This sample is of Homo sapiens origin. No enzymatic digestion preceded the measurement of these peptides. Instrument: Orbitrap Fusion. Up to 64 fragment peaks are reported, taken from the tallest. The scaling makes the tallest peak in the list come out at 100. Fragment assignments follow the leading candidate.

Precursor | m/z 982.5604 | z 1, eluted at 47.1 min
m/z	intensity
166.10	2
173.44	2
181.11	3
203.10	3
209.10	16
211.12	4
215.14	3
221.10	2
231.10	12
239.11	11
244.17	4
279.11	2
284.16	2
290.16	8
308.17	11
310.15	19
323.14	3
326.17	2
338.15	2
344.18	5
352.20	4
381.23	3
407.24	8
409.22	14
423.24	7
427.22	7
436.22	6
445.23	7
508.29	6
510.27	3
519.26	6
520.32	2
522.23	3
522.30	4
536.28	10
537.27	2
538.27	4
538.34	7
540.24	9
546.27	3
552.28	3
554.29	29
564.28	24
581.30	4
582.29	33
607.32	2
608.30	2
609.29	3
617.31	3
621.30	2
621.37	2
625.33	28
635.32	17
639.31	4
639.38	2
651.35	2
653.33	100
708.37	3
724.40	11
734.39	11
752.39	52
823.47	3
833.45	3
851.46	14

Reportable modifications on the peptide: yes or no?
None to report.

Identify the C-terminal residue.
L/I = leucine or isoleucine.

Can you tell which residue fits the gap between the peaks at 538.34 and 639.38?
The observed gap, 101.04, agrees with the residue mass of threonine (T), 101.05.

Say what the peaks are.
181.11 internal-HA-CO, 203.10 a2+, 209.10 internal-HA, 211.12 internal-TH-CO, 215.14 internal-IT, 221.10 internal-TH-H2O, 231.10 b2+, 239.11 internal-TH, 308.17 internal-HAV, 310.15 internal-THA, 344.18 b3+, 352.20 internal-ITH, 407.24 internal-HAVV, 409.22 internal-THAV, 423.24 internal-ITHA, 427.22 b4-H2O+, 445.23 b4+, 538.34 y5+, 554.29 a5+, 564.28 b5-H2O+, 582.29 b5+, 621.37 y6-H2O+, 625.33 a6+, 635.32 b6-H2O+, 639.38 y6+, 653.33 b6+, 724.40 a7+, 734.39 b7-H2O+, 752.39 b7+, 823.47 a8+, 833.45 b8-H2O+, 851.46 b8+

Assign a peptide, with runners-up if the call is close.
TEITHAVVI (99%)

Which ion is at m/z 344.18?
The m/z 344.18 peak is b3+, meaning the first 3 residues (TEI), charge 1+.

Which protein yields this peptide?
Eukaryotic translation initiation factor 3 subunit C-like protein (EIF3CL, B5ME19), residues 323 to 331 (other genes whose proteins hold it: 1).

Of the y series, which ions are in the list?
y5 and y6.